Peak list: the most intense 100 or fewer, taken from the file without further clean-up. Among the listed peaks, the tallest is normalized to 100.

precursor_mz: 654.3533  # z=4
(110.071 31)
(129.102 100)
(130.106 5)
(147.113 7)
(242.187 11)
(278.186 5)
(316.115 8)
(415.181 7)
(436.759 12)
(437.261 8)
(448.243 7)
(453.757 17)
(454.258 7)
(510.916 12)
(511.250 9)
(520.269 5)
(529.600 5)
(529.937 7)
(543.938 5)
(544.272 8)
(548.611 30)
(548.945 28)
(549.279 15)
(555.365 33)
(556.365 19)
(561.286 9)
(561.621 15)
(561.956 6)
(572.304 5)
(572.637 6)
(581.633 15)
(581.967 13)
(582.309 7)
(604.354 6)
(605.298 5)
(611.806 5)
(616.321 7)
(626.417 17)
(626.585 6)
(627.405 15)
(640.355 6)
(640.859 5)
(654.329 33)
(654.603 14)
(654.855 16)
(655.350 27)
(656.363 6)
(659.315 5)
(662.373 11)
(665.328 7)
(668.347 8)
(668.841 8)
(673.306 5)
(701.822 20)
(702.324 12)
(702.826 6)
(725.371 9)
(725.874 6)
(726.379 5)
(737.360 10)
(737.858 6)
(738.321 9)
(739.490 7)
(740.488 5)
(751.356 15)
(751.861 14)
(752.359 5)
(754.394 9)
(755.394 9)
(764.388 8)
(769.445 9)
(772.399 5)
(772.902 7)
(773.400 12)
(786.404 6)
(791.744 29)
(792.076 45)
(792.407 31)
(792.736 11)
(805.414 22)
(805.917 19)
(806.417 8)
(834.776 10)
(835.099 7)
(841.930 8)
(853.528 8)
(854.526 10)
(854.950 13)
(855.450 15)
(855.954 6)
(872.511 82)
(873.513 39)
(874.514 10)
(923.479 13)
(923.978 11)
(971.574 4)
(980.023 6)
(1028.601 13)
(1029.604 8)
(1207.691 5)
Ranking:
  LKGEEVIHVGGTDNHGVPITLTAEK - 0.99
Mods: none; Elemental formula: C114H188N32O38; Theoretical neutral mass: 2613.3762 Da; Bond coverage: 13 of 24; Protein match: Methionine--tRNA ligase (metG, Q6M0E5); Organism: Methanococcus maripaludis; Order taken from the database: L1-K2, G3-V6, G10-D13, P18-I19, T20-L21, T22-E24
Fragment assignments:
110.071 → H immonium
129.102 → y1-H2O
130.106 → y1-H2O isotope
147.113 → y1
242.187 → b2
316.115 → internal GEE
415.181 → internal GEEV
436.759 → y8²⁺
437.261 → y8²⁺ isotope
448.243 → y4
453.757 → b8²⁺
454.258 → b8²⁺ isotope
529.600 → b15³⁺
529.937 → b15³⁺ isotope
548.611 → b16³⁺
548.945 → b16³⁺ isotope
549.279 → b16³⁺ 2nd isotope
581.633 → b17³⁺
581.967 → b17³⁺ isotope
640.355 → y12²⁺
640.859 → y12²⁺ isotope
656.363 → b6
662.373 → y6
668.347 → b13²⁺
725.371 → b14²⁺
725.874 → b14²⁺ isotope
726.379 → b14²⁺ 2nd isotope
769.445 → b7
791.744 → y23³⁺
792.076 → y23³⁺ isotope
792.407 → y23³⁺ 2nd isotope
792.736 → y23³⁺ 3rd isotope
805.414 → y16²⁺
805.917 → y16²⁺ isotope
806.417 → y16²⁺ 2nd isotope
854.950 → y17²⁺
855.450 → y17²⁺ isotope
855.954 → y17²⁺ 2nd isotope
872.511 → y8
873.513 → y8 isotope
874.514 → y8 2nd isotope
923.479 → y18²⁺
923.978 → y18²⁺ isotope
971.574 → y9
980.023 → y19²⁺
1028.601 → y10
1029.604 → y10 isotope

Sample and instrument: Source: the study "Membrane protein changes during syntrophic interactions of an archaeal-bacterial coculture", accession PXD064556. Organisms in this study: Nitratidesulfovibrio vulgaris str. Hildenborough and Methanococcus maripaludis S2. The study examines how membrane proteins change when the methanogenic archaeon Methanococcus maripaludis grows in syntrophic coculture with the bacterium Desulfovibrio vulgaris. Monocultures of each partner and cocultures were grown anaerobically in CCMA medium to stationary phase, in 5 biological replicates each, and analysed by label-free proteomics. Conditions of this sample: treatment: monoculture; material: whole cells; medium: CCMA medium, anaerobic, 37 °C; time: stationary phase. Protein digestion was performed with trypsin. Precursors were fragmented using HCD; instrument: Orbitrap Exploris 480.